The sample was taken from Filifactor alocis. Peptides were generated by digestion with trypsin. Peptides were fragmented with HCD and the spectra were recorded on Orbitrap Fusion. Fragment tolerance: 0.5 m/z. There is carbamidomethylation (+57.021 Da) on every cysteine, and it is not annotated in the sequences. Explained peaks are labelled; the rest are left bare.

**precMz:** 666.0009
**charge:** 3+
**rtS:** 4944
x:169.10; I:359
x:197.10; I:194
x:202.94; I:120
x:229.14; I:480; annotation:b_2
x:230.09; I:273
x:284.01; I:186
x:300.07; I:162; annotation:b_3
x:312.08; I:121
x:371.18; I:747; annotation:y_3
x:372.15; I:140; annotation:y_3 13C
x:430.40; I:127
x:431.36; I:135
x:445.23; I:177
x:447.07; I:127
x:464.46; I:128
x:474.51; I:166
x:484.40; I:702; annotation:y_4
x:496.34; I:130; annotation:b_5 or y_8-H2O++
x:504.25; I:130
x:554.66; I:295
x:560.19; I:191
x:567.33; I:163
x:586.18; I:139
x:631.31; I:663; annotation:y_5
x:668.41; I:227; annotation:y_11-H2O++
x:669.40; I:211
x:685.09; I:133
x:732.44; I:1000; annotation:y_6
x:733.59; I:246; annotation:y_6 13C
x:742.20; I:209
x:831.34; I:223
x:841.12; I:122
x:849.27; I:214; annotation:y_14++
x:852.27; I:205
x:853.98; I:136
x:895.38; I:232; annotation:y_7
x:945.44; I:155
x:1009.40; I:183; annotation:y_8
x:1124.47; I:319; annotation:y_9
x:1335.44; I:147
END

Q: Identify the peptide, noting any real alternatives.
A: LDAPVFTQDNYTM(ox)LPVR
Confidence: confident, 99%